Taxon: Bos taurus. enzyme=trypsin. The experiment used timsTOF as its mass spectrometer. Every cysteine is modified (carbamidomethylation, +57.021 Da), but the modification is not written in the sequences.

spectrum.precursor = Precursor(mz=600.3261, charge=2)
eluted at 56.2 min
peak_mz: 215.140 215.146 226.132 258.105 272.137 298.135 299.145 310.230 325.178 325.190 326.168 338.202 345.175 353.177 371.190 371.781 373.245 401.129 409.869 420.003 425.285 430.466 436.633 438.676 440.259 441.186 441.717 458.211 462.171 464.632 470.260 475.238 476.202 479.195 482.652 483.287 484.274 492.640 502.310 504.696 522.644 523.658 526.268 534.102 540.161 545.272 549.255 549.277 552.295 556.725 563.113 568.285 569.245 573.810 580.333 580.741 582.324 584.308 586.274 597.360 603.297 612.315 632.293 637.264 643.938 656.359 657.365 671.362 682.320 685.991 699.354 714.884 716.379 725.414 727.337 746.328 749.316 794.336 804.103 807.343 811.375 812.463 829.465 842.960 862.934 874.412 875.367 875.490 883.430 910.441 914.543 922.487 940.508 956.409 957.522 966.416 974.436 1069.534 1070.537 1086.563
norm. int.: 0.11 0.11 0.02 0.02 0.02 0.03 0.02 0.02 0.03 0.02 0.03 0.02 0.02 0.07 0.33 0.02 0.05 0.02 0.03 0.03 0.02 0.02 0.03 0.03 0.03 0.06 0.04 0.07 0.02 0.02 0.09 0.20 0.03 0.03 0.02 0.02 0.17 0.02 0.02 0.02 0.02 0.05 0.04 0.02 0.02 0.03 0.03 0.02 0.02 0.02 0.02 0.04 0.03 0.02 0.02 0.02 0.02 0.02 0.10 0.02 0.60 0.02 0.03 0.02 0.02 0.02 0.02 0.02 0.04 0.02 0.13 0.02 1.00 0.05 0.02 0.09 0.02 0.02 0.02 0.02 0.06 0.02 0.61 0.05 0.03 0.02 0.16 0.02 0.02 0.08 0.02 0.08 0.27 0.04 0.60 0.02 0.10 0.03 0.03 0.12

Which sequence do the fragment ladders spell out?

For precursor m/z 600.3261 and charge 2+: neutral mass 1198.638 Da.

y ladder from the C-terminus, baseline water + proton = 19.018:
y? 475.238: +456.220 = a gap that this step does not resolve
y? 603.297: +128.059 = Q
y? 716.379: +113.082 = L/I
y? 829.465: +113.086 = L/I
y? 957.522: +128.057 = Q
y? 1086.563: +129.041 = E
Beyond the last y ion, up to the whole peptide (MH+): 113.08 = L/I

The b series goes from the N-terminus, and its starting value is a proton (1.007):
b? 371.190: +370.183 = a gap that this step does not resolve
b? 484.274: +113.084 = L/I
b? 597.360: +113.086 = L/I
b? 725.414: +128.054 = Q
From the last b ion to the whole peptide (MH+, less water): 456.22 = a gap that this step does not resolve

Combined: LEQLLQ[456.220]. These steps give only the mass of each gap. I and L are not distinguished.

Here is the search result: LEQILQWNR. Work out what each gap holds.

The gap of 456.220 is WNR, calculated 456.223.
Total: 1198.646 Da calculated, 1198.638 Da from the precursor.

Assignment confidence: confident
Peak assignments: y5 (716.379); y6 (829.465); y4 (603.297); y7 (957.522); b3 (371.190); y3 (475.238); b4 (484.274); y5-NH3 (699.354); y8 (1086.563); a2 (215.140); y4-NH3 (586.274); y3-NH3 (458.211); b3-H2O (353.177); b6 (725.414); y8-NH3 iso1 (1070.537); y8-NH3 (1069.534); internal-QILQ (483.287); internal-EQ (258.105); b5-NH3 (580.333); b5 (597.360); y2-NH3 (272.137)